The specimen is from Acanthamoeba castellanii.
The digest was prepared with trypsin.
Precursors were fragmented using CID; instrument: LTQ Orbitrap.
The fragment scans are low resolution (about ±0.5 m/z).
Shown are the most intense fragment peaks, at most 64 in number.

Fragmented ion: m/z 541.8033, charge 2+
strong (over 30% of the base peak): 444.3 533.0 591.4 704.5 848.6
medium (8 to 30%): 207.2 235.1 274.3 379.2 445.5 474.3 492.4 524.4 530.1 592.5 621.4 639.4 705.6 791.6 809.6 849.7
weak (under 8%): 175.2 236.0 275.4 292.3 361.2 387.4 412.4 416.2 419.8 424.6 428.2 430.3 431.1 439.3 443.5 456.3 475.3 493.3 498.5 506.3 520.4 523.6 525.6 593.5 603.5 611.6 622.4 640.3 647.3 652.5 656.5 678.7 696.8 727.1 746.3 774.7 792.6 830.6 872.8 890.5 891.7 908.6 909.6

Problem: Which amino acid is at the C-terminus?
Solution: R, that is, arginine.

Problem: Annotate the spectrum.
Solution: 848.6 y8, 591.4 y5, 533.0 prec-H2O²⁺, 444.3 y4, 704.5 y6, 207.2 a2, 849.7 y8 iso1, 492.4 b5, 235.1 b2, 621.4 b6-H2O, 592.5 y5 iso1, 639.4 b6, 474.3 b5-H2O, 791.6 y7, 379.2 b4, 809.6 b8, 445.5 y4 iso1, 705.6 y6 iso1, 274.3 y2, 292.3 b3, 361.2 b4-H2O, 792.6 y7 iso1, 830.6 y8-H2O, 175.2 y1, 640.3 b6 iso1, 493.3 b5 iso1, 387.4 y3, 908.6 b9, 890.5 b9-H2O, 622.4 b6-H2O iso1

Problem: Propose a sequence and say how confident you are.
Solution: SFGSLFGLVR
Chance of being right: 99%

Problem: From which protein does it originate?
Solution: Uncharacterized protein (ACA1_027500, L8H6C8), residues 162 to 171.

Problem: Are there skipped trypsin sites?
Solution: None present.